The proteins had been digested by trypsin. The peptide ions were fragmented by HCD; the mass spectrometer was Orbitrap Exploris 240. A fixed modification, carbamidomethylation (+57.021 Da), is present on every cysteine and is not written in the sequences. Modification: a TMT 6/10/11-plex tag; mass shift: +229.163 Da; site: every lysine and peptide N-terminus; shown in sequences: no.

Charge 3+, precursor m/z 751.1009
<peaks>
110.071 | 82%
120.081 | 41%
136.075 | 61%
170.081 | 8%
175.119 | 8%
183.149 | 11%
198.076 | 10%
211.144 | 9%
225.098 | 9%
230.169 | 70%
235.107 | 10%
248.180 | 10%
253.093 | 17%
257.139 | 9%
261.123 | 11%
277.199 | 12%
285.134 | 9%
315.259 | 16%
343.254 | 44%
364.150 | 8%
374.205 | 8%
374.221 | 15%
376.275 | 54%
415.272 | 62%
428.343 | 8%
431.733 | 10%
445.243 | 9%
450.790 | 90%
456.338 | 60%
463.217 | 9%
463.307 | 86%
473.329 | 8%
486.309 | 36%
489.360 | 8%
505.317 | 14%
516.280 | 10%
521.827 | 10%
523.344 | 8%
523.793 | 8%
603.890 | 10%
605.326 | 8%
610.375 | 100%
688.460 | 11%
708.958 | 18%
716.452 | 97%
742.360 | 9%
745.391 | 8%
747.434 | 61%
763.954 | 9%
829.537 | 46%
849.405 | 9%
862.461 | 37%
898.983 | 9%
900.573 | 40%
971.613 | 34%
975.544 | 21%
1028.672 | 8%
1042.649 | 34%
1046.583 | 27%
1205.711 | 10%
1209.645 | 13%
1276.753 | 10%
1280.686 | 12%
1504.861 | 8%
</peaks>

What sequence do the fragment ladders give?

Precursor m/z 751.1009, charge 3+, neutral mass 2250.281 Da.

From the C-terminus, the y series, with water plus one proton (19.018) as its origin:
y1 376.275: +357.257 = K(+229.16)
y2 463.307: +87.032 = S
y3 610.375: +147.068 = F
y4 747.434: +137.059 = H
y5 862.461: +115.027 = D
y6 975.544: +113.083 = L/I
y7 1046.583: +71.039 = A
y8 1209.645: +163.062 = Y
y9 1280.686: +71.041 = A
Difference between MH+ and the last y ion: 970.60 = an unread stretch

b ions in order from the N-terminus, measured from a proton (1.007):
b1 343.254: +342.247 = L/I with the terminal +229.16
b2 456.338: +113.084 = L/I
b4 716.452: +260.114 = possibly L/I + M(+15.99), or P + Y
b5 829.537: +113.085 = L/I
b6 900.573: +71.036 = A
b7 971.613: +71.040 = A
b8 1042.649: +71.036 = A
b9 1205.711: +163.062 = Y
b10 1276.753: +71.042 = A
b12 1504.861: +228.108 = possibly D + L/I, or E + V, or M + P

Sequence with mass gaps: LL<260.114>LAAAYALDHFSK. Mass does not tell L from I, so L stands for either.

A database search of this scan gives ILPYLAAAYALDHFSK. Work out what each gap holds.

- PY: calculated 260.116, observed 260.114
The whole peptide comes to 2250.282 Da, against 2250.281 measured.

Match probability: 99%
Peak identities: imm H 110.071; imm F 120.081; imm Y 136.075; int LP-CO 183.149; int LP 211.144; int DH-CO 225.098; tag ion 230.169; int AY 235.107; int DH 253.093; int HF-CO 257.139; int PY 261.123; int HF 285.134; a1 315.259; b1 343.254; int LPY 374.205; y4 2+ 374.221; y1 376.275; a2 428.343; y5 2+ 431.733; int PYLA 445.243; b2 456.338; int YALD 463.217; y2 463.307; int PYLAA 516.280; y7 2+ 523.793; y8 2+ 605.326; y3 610.375; a4 688.460; b4 716.452; y4 747.434; b5 829.537; y5 862.461; b6 900.573; b7 971.613; y6 975.544; b8 1042.649; y7 1046.583; b9 1205.711; y8 1209.645; b10 1276.753; y9 1280.686; b12 1504.861